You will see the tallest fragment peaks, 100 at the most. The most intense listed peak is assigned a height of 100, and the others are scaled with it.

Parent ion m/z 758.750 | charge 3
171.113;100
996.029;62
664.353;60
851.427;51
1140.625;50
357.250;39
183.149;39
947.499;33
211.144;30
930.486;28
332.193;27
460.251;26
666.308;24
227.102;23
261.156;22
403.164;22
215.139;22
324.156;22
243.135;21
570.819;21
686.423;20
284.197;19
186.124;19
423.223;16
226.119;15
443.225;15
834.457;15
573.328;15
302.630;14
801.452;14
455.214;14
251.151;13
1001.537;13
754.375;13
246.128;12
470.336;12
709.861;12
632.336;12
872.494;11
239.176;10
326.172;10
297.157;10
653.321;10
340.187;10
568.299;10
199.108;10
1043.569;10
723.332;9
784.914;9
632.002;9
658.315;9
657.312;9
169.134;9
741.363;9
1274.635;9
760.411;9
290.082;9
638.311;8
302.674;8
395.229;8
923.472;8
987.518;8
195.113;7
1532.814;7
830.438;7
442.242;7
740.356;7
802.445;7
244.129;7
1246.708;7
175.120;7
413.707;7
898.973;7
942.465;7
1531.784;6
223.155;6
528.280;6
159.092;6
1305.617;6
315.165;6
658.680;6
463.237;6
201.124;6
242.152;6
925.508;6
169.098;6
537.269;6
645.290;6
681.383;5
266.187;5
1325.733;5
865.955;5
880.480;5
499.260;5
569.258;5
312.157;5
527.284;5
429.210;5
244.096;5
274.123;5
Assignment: AVLPPEVGGEGKPLEDLIQANK
Conf.: 0.99
PTMs: none; Molecular formula: C101H168N26O33; Calculated mass: 2273.2267 Da; Matched intensity: 61%; Bond coverage: 16 of 21; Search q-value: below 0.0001; Measured neutral mass: 2273.228 Da; Stretches of unproven order: A1-V2, G8-E10, G11-K12, N21-K22
Fragment ions: 171.113 (b2) | 183.149 (int LP-CO) | 186.124 (int GK) | 195.113 (int PP) | 199.108 (int PE-CO) | 211.144 (int LP) | 215.139 (int LE-CO) | 227.102 (int PE) | 242.152 (int IQ) | 243.135 (int LE) | 244.129 (y2-NH3) | 261.156 (y2) | 266.187 (b3-H2O) | 284.197 (b3) | 315.165 (y3-NH3) | 324.156 (int PPE) | 326.172 (int PEV) | 332.193 (y3) | 340.187 (int PLE) | 423.223 (int PPEV) | 442.242 (y4-H2O) | 443.225 (y4-NH3) | 455.214 (int PLED) | 460.251 (y4) | 537.269 (int PPEVGG) | 568.299 (int PLEDL) | 569.258 (int PEVGGE) | 570.819 (y10++) | 573.328 (y5) | 664.353 (b14-NH3++) | 681.383 (int PLEDLI) | 686.423 (y6) | 784.914 (y15++) | 801.452 (y7) | 802.445 (b9-H2O) | 834.457 (y16++) | 898.973 (y17++) | 930.486 (y8) | 947.499 (y18++) | 987.518 (y19-NH3++) | 996.029 (y19++) | 1043.569 (y9) | 1140.625 (y10) | 1325.733 (y12)

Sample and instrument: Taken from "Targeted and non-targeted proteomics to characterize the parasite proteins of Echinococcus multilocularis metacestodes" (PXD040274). The sample derives from Echinococcus multilocularis. The peptides result from digestion with trypsin. The fragments were produced by HCD.